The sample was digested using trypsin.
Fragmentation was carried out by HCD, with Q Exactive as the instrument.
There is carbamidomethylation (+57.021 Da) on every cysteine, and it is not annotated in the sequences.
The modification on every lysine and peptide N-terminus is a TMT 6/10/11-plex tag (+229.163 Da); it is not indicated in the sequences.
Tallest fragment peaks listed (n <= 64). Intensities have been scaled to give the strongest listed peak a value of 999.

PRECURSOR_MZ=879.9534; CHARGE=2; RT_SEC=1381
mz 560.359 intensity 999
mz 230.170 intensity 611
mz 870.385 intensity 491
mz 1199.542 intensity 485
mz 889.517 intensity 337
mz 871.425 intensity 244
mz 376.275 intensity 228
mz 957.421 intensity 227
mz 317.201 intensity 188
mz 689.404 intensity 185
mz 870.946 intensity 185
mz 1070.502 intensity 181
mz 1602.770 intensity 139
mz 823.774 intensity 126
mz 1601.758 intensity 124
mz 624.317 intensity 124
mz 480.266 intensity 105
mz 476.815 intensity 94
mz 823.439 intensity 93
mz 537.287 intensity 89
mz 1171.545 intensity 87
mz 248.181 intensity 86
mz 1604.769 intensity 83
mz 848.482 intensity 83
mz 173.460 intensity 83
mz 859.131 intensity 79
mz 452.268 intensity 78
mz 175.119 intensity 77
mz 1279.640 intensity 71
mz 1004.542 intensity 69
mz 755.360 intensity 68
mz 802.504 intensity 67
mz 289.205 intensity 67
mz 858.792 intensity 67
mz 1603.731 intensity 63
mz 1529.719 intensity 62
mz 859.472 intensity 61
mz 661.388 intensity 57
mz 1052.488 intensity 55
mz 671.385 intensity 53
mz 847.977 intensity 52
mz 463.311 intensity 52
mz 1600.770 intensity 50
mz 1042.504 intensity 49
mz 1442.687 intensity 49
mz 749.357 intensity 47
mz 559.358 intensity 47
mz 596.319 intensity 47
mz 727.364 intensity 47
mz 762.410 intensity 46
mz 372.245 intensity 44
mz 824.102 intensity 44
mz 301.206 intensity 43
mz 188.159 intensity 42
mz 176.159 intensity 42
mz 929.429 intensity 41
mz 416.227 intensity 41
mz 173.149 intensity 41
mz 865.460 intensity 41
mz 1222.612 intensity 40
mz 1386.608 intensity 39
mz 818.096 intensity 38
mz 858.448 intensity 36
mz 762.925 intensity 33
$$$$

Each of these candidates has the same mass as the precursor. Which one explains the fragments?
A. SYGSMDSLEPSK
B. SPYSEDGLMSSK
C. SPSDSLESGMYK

Answer: A
Matched b and y ions: 18 for A, 4 for B and 3 for C.

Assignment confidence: confident, 99%
Annotation:
y1: 376.275
y2: 463.311
y3: 560.359
y4: 689.404
y6: 889.517
y7: 1004.542
y9: 1222.612
y10: 1279.640
y11: 1442.687
b1: 317.201
b2: 480.266
b3: 537.287
b4: 624.317
b5: 755.360
b6: 870.385
b7: 957.421
b8: 1070.502
b9: 1199.542
y4-H2O: 671.385
b8-H2O: 1052.488
a1: 289.205
a2: 452.268
a4: 596.319
a5: 727.364
a8: 1042.504
a9: 1171.545
prec-H2O++: 870.946
intact tag: 230.170